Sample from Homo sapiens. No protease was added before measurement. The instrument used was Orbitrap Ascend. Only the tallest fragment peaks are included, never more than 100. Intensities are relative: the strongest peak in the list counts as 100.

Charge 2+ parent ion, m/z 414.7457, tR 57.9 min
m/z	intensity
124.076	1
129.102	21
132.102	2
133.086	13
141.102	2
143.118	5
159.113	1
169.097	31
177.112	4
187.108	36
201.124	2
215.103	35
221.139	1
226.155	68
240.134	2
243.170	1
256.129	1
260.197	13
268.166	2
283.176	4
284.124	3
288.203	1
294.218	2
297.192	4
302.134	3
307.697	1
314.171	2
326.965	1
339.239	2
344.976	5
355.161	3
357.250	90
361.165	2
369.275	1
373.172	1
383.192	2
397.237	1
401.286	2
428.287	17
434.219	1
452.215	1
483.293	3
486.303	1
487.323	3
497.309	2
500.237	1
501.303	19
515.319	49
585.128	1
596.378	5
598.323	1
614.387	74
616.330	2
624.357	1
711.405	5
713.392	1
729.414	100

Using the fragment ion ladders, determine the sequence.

Given a precursor m/z of 414.7457 and a charge of 2+, the neutral mass equals 827.477 Da.

y series, read from the C-terminus, beginning at water plus a proton (19.018):
y1 132.102: +113.084 = L/I
y2 260.197: +128.095 = K
y3 357.250: +97.053 = P
y4 428.287: +71.037 = A
y5 515.319: +87.032 = S
y6 614.387: +99.068 = V
y7 729.414: +115.027 = D
Going from the last y ion to the whole peptide (MH+): 99.07 = V

b ladder from the N-terminus, baseline proton = 1.007:
b2 215.103: +214.096 = possibly D + V (order not shown)
b3 314.171: +99.068 = V

Result: VDVSAPKL, 827.475 Da (calculated). These steps cannot tell L from I.

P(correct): 99%
Annotation:
y1 132.10
y2 260.20
y3 357.25
y4 428.29
y5 515.32
y6 614.39
y6^2 307.70
y7 729.41
b2 215.10
b3 314.17
y2-NH3 243.17
y3-H2O 339.24
y5-H2O 497.31
y6-H2O 596.38
y7-H2O 711.41
b4-H2O 383.19
a2 187.11
internal AP-CO 141.10
internal AP 169.10
internal PK 226.16
internal SAP 256.13
internal DVS-H2O 284.12
internal APK 297.19
internal DVS 302.13
internal DVSA 373.17